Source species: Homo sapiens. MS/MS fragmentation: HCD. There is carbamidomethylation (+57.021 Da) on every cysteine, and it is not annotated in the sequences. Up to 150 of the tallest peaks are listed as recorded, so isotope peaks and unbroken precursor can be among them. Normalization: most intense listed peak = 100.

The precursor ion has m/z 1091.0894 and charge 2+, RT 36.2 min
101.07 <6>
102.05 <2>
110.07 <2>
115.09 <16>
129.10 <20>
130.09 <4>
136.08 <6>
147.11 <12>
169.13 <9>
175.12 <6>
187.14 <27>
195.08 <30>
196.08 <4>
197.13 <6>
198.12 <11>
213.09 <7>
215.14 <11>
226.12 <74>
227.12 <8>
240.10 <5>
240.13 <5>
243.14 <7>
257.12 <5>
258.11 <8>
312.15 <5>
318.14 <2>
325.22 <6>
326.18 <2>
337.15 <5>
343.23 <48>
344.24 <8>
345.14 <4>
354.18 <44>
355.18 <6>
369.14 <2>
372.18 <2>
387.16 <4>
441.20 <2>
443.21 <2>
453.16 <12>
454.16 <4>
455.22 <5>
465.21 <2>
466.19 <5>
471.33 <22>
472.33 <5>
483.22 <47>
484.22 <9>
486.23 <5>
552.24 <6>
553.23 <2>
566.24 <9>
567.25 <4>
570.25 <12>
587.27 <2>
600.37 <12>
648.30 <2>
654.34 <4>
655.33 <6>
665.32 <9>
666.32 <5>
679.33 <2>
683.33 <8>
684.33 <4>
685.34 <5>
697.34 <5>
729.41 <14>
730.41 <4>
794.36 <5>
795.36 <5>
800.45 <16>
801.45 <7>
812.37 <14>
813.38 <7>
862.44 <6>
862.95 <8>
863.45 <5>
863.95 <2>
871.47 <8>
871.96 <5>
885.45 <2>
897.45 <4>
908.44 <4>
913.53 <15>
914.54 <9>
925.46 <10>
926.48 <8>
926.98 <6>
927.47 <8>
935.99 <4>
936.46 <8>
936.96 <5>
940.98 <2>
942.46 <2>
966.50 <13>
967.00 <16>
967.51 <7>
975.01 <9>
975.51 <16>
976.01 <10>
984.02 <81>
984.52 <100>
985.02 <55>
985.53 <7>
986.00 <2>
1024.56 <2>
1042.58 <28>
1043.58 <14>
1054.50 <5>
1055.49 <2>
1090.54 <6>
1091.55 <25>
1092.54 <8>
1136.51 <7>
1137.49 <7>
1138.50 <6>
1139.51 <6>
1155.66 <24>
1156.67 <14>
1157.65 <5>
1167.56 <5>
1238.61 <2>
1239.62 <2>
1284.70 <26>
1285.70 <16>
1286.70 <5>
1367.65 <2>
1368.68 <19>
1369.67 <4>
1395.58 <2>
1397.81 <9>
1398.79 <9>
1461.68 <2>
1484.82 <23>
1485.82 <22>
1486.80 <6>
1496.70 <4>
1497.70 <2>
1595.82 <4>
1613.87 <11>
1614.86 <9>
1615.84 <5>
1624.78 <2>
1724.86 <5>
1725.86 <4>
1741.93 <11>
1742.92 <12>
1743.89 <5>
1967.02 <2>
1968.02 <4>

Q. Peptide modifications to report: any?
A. No, none to report.

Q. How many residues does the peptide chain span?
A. Its length is 19 residues.

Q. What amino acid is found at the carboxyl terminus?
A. Lysine, written K.

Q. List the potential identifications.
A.
#1 TLPQQESLEIELAEEKPVK (0.99)

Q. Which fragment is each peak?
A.
immonium Q 101.07
immonium E 102.05
y1-H2O 129.10
y1-NH3 130.09
y1 147.11
a2 187.14
b2-H2O 197.13
int(PQ-CO) 198.12
b2 215.14
int(PQ) 226.12
int(PQ) M+1 227.12
int(QE-H2O) 240.10
int(QQ) 257.12
int(QE) 258.11
y3-H2O 325.22
y3 343.23
y3 M+1 344.24
int(QES) 345.14
int(PQQ) 354.18
int(PQQ) M+1 355.18
int(EIE) 372.18
y4 471.33
y4 M+1 472.33
int(PQQE) 483.22
int(PQQE) M+1 484.22
int(PQQES) 570.25
y5 600.37
int(PQQESL) 683.33
y6 729.41
y7 800.45
y7 M+1 801.45
y15-NH3++ 862.95
y15-NH3++ M+1 863.45
y15++ 871.47
y15++ M+1 871.96
y8 913.53
y8 M+1 914.54
y17-H2O++ 975.01
y17-NH3++ 975.51
y17-NH3++ M+1 976.01
y17++ 984.02
y17++ M+1 984.52
y17++ M+2 985.02
y17++ M+3 985.53
y9-H2O 1024.56
y9 1042.58
y9 M+1 1043.58
y10 1155.66
y10 M+1 1156.67
y11 1284.70
y11 M+1 1285.70
y11 M+2 1286.70
y13 1484.82
y13 M+1 1485.82
y14 1613.87
y14 M+1 1614.86
y15 1741.93
y15 M+1 1742.92
y17 1967.02
y17 M+1 1968.02